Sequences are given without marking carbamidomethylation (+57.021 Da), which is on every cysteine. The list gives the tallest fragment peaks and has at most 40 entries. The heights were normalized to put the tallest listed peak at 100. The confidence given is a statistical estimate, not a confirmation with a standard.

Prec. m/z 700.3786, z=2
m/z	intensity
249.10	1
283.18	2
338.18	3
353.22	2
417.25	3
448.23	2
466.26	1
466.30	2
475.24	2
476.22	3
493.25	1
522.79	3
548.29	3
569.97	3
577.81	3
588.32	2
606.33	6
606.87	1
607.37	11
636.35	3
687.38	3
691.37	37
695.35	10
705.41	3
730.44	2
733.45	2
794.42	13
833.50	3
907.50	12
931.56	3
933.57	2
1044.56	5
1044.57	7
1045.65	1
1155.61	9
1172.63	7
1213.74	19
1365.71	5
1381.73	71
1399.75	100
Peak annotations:
417.25: y3 +LER
548.29: y4 +M
695.35: y5 +F
794.42: y6 +V
907.50: y7 +L
1044.56: y8 +H
522.79: y8++
1172.63: y9 +Q
636.35: y10++ +V
493.25: b4
606.33: b5 +L
705.41: b6 +V
1155.61: y9-NH3
577.81: y9-H2O++
338.18: b3-H2O
475.24: b4-H2O
476.22: b4-NH3
588.32: b5-H2O
691.37: prec-H2O++
1399.75: prec
What it could be: {"QVQHLVFMLER": "99%"}
PTMs: none; Formula: C63H102N18O16S; Explained intensity: 61%; Taxon: Saccharomyces cerevisiae; Order not shown by the fragments: L9-R11

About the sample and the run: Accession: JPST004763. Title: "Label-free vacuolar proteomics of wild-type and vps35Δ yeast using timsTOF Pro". Organism of origin: Saccharomyces cerevisiae. Digestion enzyme: trypsin. Acquisition was done on timsTOF Pro.